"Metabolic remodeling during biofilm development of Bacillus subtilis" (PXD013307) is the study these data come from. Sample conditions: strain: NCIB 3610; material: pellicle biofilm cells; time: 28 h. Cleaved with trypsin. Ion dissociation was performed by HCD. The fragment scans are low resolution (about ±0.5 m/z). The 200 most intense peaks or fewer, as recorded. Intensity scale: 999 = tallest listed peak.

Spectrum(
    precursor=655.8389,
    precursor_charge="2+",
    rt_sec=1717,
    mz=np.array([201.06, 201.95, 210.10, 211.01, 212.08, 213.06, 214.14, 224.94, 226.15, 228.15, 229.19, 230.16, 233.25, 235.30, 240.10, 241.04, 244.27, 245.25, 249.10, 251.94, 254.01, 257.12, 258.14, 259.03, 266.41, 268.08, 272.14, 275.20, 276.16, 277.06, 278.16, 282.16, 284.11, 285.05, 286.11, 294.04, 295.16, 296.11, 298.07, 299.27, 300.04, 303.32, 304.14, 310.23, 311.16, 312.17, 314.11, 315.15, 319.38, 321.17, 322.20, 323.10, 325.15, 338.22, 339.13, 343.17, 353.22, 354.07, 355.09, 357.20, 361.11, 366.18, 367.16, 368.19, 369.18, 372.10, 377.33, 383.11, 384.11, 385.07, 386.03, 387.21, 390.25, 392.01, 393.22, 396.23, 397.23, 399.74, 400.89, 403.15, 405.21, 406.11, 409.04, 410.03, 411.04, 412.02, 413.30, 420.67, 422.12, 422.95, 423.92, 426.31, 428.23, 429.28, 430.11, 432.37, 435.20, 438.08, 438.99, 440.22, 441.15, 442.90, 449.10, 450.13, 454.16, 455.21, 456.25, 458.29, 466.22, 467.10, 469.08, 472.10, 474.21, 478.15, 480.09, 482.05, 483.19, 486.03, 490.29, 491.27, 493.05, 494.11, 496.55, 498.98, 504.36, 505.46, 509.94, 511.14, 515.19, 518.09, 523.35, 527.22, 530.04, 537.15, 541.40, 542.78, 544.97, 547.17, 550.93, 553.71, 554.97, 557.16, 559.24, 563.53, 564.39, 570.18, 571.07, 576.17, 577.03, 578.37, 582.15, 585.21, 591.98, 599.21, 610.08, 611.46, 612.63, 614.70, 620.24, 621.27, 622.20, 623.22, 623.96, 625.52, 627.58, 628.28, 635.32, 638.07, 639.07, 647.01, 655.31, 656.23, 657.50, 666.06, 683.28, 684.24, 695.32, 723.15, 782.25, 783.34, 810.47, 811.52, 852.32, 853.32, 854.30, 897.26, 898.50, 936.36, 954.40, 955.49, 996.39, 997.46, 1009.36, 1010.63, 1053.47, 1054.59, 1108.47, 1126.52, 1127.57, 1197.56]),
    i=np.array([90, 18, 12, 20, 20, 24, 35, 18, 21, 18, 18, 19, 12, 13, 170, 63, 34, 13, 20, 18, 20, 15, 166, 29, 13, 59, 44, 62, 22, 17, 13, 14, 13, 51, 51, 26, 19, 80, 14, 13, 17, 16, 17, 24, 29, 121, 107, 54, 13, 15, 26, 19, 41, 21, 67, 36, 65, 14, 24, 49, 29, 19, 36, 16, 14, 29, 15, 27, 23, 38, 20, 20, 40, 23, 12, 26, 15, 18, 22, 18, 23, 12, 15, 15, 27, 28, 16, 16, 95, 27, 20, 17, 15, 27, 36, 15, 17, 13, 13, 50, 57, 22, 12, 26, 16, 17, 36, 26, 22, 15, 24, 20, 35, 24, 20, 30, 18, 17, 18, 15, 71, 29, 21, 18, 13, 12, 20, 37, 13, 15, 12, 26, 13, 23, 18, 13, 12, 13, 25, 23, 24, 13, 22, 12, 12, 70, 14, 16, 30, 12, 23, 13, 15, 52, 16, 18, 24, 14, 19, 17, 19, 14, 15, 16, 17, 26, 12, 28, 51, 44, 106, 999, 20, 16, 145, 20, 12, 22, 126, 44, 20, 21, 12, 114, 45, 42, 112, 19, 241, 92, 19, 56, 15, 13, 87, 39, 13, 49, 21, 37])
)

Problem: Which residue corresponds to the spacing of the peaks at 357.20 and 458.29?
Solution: gap=101.09; residue=threonine (T); residue mass=101.05

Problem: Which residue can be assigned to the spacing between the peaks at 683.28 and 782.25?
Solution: A gap of 98.97 fits valine (V), residue mass 99.07.

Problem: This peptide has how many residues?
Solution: The peptide has 11 residues.

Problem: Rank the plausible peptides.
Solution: EQVTAVLEEHR
Estimated confidence: near certain, 99%
Other contenders: none

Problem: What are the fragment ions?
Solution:
  240.10 b2-H2O
  258.14 b2
  312.17 y2
  339.13 b3-H2O
  357.20 b3
  430.11 a4
  440.22 b4-H2O
  458.29 b4
  511.14 b5-H2O
  527.22 y9++
  570.18 y4
  571.07 y4 isotope
  628.28 b6
  647.01 parent-H2O++
  683.28 y5
  684.24 y5 isotope
  782.25 y6
  783.34 y6 isotope
  853.32 y7
  854.30 y7 isotope
  954.40 y8
  955.49 y8 isotope
  1053.47 y9
  1054.59 y9 isotope

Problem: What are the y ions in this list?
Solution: y2, y4, y5, y6, y7, y8 and y9.

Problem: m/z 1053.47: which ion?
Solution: The ion y9 gives the peak at m/z 1053.47; it corresponds to the last 9 residues (VTAVLEEHR), charge 1+.

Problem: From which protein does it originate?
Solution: Polyketide biosynthesis protein PksE (pksE, O34787), residues 133 to 143.

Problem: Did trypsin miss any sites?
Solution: No.